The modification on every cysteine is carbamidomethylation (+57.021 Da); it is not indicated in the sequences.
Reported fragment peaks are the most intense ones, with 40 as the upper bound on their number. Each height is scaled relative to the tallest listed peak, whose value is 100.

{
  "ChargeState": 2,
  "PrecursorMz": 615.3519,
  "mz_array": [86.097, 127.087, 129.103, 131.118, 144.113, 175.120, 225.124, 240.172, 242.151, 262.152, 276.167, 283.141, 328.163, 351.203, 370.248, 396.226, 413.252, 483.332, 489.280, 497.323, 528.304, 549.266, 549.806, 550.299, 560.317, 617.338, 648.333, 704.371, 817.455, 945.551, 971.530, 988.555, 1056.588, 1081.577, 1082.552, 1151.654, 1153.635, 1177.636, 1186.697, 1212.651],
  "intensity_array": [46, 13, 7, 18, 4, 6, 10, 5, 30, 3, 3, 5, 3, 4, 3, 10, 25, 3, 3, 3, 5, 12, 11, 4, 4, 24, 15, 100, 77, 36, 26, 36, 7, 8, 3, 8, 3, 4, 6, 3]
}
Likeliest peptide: IQK[Carbamyl]ISGANLSR
Reliability: fairly high, 90%
Chemical formula: C51H92N18O17 | Matched intensity: 70% | Observed mass: 1228.689 Da | Order taken from the database: I1-Q2, N8-L9
What each peak is: 704.371 -> y7, 817.455 -> y8, 86.097 -> L/I immonium, 988.555 -> y9, 242.151 -> b2, 971.530 -> y9-NH3, 413.252 -> b3, 617.338 -> y6, 549.806 -> y10-H2O(2+), 396.226 -> b3-NH3, 225.124 -> b2-NH3, 175.120 -> y1, 560.317 -> y5, 550.299 -> y10-NH3(2+), 489.280 -> y4, 262.152 -> y2

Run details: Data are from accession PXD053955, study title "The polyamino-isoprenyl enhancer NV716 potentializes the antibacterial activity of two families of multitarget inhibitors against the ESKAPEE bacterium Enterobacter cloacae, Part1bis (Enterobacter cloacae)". Species of origin: Enterobacter cloacae. The sample: strain: ATCC 23355; material: cell lysate; extract: streptavidin enrichment of click-labelled proteins. The proteins were cleaved with trypsin. The instrument used was Q Exactive Plus. Fragment peaks have been charge-reduced to 1+ wherever their charge could be determined.